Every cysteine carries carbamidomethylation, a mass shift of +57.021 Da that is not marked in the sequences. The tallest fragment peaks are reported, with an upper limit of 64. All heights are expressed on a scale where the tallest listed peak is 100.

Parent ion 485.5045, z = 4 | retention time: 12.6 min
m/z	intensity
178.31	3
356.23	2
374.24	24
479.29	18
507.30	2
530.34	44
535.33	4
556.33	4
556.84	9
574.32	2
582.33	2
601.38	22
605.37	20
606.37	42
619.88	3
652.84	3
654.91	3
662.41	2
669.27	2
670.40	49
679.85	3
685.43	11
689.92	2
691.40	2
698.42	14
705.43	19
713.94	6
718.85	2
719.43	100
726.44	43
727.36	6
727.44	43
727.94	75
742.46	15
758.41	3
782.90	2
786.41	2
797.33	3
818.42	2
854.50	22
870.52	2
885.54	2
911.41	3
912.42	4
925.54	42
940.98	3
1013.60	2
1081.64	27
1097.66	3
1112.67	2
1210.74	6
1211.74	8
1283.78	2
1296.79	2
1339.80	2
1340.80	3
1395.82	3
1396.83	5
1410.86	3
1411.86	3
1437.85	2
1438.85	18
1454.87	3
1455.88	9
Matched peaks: 582.33 [z5]; 679.85 [c12²⁺]; 758.41 [c6]; 782.90 [z14²⁺]; 786.41 [c14²⁺]; 818.42 [z15²⁺]
Peptide candidates:
  MRARPEDVISEGRGKTH: high, 90%
Mods: none; Monoisotopic mass: 1937.9854 Da; Explained intensity: 2%; Bond coverage: 5 of 16; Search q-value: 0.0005; Protein: 3-mercaptopyruvate sulfurtransferase (MPST, P25325); Location: 281-297; Observed mass: 1937.989 Da; Residues the ladder does not order: M1-R2, R4-E6, D7-G12, R13-G14, K15-H17

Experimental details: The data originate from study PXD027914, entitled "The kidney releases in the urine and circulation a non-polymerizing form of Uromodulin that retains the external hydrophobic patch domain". Sample origin: Homo sapiens. Experimental condition: method: Orbitrap Fusion Lumos, chymotrypsin digest, EThcD. The peptides come from proteins digested with chymotrypsin. How were the ions fragmented? By EThcD.